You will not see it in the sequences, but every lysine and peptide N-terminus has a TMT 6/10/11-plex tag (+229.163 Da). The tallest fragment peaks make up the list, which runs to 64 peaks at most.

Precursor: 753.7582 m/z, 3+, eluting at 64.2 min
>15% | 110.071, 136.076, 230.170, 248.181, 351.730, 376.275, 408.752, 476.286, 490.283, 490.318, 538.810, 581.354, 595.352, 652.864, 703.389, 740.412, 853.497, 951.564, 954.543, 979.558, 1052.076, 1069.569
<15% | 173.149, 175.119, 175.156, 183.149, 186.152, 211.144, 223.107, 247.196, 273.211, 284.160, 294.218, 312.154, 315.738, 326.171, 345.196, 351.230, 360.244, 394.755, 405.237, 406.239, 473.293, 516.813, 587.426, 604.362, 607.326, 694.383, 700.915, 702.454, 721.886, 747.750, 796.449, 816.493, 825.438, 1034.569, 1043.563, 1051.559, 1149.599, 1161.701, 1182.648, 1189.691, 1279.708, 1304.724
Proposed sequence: KDNYPIN[Deamidated]TISYNK picked at isotope +1 - 90%
Modified residues: deamidation on N7 | Molecular formula: C94[13C]12H167N20[15N]3O30 | Theoretical neutral mass: 2257.2563 Da | Intensity explained: 75% | Bonds covered: 11 of 12 | Protein match: Uncharacterized protein (PF3D7_1014900, Q8IJP6) | Order taken from the database: S10-Y11
Assigned peaks:
mz,ion
376.275,y1
490.318,y2
740.412,y4
853.497,y5
954.543,y6
1069.569,y7
1182.648,y8
1279.708,y9
721.886,y10++
587.426,b1
294.218,b1++
702.454,b2
351.730,b2++
816.493,b3
408.752,b3++
979.558,b4
490.283,b4++
538.810,b5++
1189.691,b6
595.352,b6++
1304.724,b7
652.864,b7++
703.389,b8++
473.293,y2-NH3
1051.559,y7-H2O
694.383,b8-H2O++
951.564,a4
1161.701,a6
747.750,parent-NH3+++
183.149,int(PI-CO)
211.144,int(PI)
326.171,int(PIN[Deamidated])
136.076,immonium Y
230.170,tag ion

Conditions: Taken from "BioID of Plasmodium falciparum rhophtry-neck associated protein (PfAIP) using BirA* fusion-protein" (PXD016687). This one is from Plasmodium falciparum. Protease for the digest: trypsin.